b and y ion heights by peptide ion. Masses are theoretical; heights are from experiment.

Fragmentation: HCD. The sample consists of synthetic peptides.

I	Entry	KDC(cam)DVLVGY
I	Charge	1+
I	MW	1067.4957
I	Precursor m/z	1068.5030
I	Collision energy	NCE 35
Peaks
887.429,80[b8]  830.408,470[b7]  731.339,789[b6]  618.255,859[b5]  519.187,999[b4]  404.160,370[b3]
338.171,30[y3]  244.129,330[b2]  239.103,20[y2]  182.081,20[y1]

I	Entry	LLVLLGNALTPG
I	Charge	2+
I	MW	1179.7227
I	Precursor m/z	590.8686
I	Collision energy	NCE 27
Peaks
1008.645,50[b10]  907.598,30[b9]  794.513,80[b8]  723.476,20[b7]  609.433,10[b6]  552.412,40[b5]
439.328,70[b4]  326.244,90[b3]  274.140,100[y3]  227.175,100[b2]  173.092,999[y2]

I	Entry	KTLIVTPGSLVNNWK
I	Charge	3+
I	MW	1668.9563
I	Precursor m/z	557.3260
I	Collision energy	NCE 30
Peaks
1214.653,60[y11]  1115.584,20[y10]  1014.537,350[y9]  1010.624,80[b10]  917.484,380[y8]  897.540,180[b9]
860.462,300[y7]  810.508,110[b8]  773.430,220[y6]  720.914,789[y13^2]  664.372,500[y12^2]  660.346,789[y5]
656.434,480[b6]  607.830,380[y11^2]  561.278,579[y4]  558.296,190[y10^2]  555.386,569[b5]  507.772,999[y9^2]
456.318,200[b4]  447.235,100[y3]  430.735,30[y7^2]  387.219,20[y6^2]  343.234,80[b3]  333.192,130[y2]
330.677,90[y5^2]  328.721,60[b6^2]  230.150,380[b2]  147.113,160[y1]

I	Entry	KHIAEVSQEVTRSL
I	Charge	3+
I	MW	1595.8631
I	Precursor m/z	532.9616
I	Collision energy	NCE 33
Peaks
1022.527,50[b9]  1018.553,10[y9]  919.484,120[y8]  893.484,60[b8]  832.452,200[y7]  765.425,110[b7]
704.394,799[y6]  678.393,270[b6]  666.362,80[y12^2]  579.325,360[b5]  575.351,909[y5]  511.767,70[b9^2]
476.283,999[y4]  460.246,20[y8^2]  450.282,100[b4]  447.246,70[b8^2]  416.730,30[y7^2]  383.216,140[b7^2]
379.245,230[b3]  375.235,200[y3]  339.700,210[b6^2]  290.166,100[b5^2]  288.179,70[y5^2]  266.161,230[b2]
219.134,90[y2]  132.102,100[y1]  110.071,120[Imm-H]

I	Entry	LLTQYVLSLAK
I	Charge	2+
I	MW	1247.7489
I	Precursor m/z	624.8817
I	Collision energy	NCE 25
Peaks
1135.672,80[y10]  1022.588,999[y9]  921.540,290[y8]  831.497,20[b7]  793.482,629[y7]  718.413,40[b6]
630.419,280[y6]  619.345,50[b5]  568.340,70[y10^2]  531.350,160[y5]  511.798,519[y9^2]  461.274,50[y8^2]
456.282,40[b4]  418.266,180[y4]  331.234,40[y3]  328.223,140[b3]  227.175,599[b2]  218.150,70[y2]
147.113,50[y1]

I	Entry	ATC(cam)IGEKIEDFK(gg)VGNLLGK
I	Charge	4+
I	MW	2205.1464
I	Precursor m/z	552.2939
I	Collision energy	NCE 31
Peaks
1333.711,20[y11]  1089.641,20[y9]  942.573,60[y8]  937.523,100[y16^2]  880.981,380[y15^2]  873.450,40[b8]
852.470,60[y14^2]  787.949,60[y13^2]  723.901,110[y12^2]  700.435,779[y7]  678.694,190[y17^3]  668.347,60[b17^3]
667.359,80[y11^2]  632.798,50[b11^2]  625.351,80[y16^3]  602.838,40[y10^2]  601.367,999[y6]  587.656,130[y15^3]
568.649,30[y14^3]  545.324,160[y9^2]  544.345,90[y5]  471.790,120[y8^2]  446.207,30[b4]  430.302,90[y4]
350.721,40[y7^2]  333.123,110[b3]  317.218,210[y3]  204.134,360[y2]  173.092,370[b2]  147.113,100[y1]

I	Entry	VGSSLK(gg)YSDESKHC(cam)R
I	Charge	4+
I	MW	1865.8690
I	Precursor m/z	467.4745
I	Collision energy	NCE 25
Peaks
812.381,90[y12^2]  768.865,90[y11^2]  712.323,250[y10^2]  687.336,30[y5]  686.383,50[b6]  600.303,40[y4]
591.254,999[y9^2]  589.941,599[y14^3]  570.934,290[y13^3]  564.926,80[b14^3]  541.923,140[y12^3]  512.912,90[y11^3]
509.722,500[y8^2]  475.218,170[y10^3]  472.209,90[y3]  466.206,110[y7^2]  444.245,40[b5]  408.693,80[y6^2]
394.505,30[y9^3]  344.171,70[y5^2]  343.695,20[b6^2]  335.150,40[y2]  244.129,40[b3]  236.608,30[y3^2]
175.119,40[y1]  157.097,90[b2]

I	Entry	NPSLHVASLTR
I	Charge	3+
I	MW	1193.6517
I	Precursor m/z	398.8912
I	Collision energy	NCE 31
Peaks
983.563,10[y9]  896.531,20[y8]  783.447,90[y7]  646.388,330[y6]  547.320,999[y5]  540.812,100[y10^2]
492.285,120[y9^2]  476.283,799[y4]  448.769,50[y8^2]  392.227,330[y7^2]  389.251,280[y3]  276.167,480[y2]
275.143,10[b5^2]  238.645,20[y4^2]  212.103,30[b2]  195.129,30[y3^2]  175.119,150[y1]

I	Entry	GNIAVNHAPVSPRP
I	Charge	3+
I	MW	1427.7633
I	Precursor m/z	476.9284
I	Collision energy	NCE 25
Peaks
860.474,20[y8]  777.400,10[b8]  723.415,80[y7]  652.378,310[y6]  629.357,290[y12^2]  572.815,999[y11^2]
555.325,40[y5]  537.296,440[y10^2]  487.762,170[y9^2]  456.257,70[y4]  430.741,90[y8^2]  369.224,40[y3]
356.193,30[b4]  326.692,60[y6^2]  285.156,110[b3]  172.072,300[b2]

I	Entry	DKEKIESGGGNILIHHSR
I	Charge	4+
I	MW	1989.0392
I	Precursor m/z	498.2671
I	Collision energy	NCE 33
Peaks
1115.533,90[b11]  1001.490,30[b10]  875.521,50[y7]  762.437,360[y6]  745.397,140[y14^2]  743.393,60[b6]
688.855,160[y13^2]  671.354,60[b13^2]  649.353,689[y5]  624.334,470[y12^2]  614.812,160[b12^2]  614.351,80[b5]
582.980,90[y16^3]  580.818,370[y11^2]  576.972,110[b16^3]  558.270,430[b11^2]  552.307,260[y10^2]  539.966,50[y15^3]
536.269,999[y4]  523.796,120[y9^2]  501.267,140[b4]  495.286,80[y8^2]  444.227,10[b8^2]  438.264,90[y7^2]
415.716,30[b7^2]  399.210,659[y3]  387.548,20[y11^3]  381.722,150[y6^2]  373.172,100[b3]  372.200,70[b6^2]
368.540,20[y10^3]  325.180,160[y5^2]  307.679,50[b5^2]  268.638,400[y4^2]  262.151,200[y2]  244.129,90[b2]
200.109,60[y3^2]  175.119,190[y1]

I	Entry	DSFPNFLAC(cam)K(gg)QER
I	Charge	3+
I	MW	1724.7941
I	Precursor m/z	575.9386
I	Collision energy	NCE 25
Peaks
1165.578,20[y8]  1018.510,30[y7]  905.426,70[y6]  834.389,40[y5]  762.375,200[y11^2]  688.841,999[y10^2]
674.358,20[y4]  640.314,40[y9^2]  583.293,20[y8^2]  509.759,10[y7^2]  453.217,20[y6^2]  432.220,20[y3]
417.698,20[y5^2]  350.135,10[b3]  203.066,60[b2]  175.119,20[y1]

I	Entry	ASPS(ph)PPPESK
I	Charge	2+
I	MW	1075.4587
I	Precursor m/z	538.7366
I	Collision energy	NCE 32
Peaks
918.397,30[y8]  654.346,559[y6]  557.293,200[y5]  503.218,80[y9^2]  459.702,999[y8^2]  327.676,70[y6^2]
234.145,190[y2]  159.076,70[b2]  147.113,120[y1]

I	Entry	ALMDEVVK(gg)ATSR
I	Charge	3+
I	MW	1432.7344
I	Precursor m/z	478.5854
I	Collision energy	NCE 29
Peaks
1118.580,170[y9]  1003.553,160[y8]  874.510,310[y7]  775.442,919[y6]  681.856,30[y11^2]  676.374,999[y5]
659.307,60[b6]  625.314,310[y10^2]  560.238,30[b5]  559.794,140[y9^2]  502.280,60[y8^2]  437.759,150[y7^2]
434.236,919[y4]  431.196,30[b4]  388.225,260[y6^2]  363.199,350[y3]  338.690,290[y5^2]  316.169,10[b3]
262.151,150[y2]  185.128,440[b2]  175.119,70[y1]

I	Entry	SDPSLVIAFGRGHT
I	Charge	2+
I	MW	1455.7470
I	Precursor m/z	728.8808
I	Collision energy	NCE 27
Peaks
1254.695,30[y12]  1200.637,20[b12]  1157.643,50[y11]  1143.616,20[b11]  1070.611,70[y10]  957.526,410[y9]
930.493,20[b9]  858.458,699[y8]  783.425,60[b8]  745.374,549[y7]  712.388,110[b7]  685.365,40[y13^2]
674.337,280[y6]  669.352,110[b13^2]  627.851,999[y12^2]  599.304,340[b6]  579.325,20[y11^2]  535.809,40[y10^2]
527.268,180[y5]  500.235,220[b5]  479.267,20[y9^2]  470.247,20[y4]  429.733,10[y8^2]  387.151,70[b4]
314.146,30[y3]  300.119,30[b3]  257.124,20[y2]  203.066,30[b2]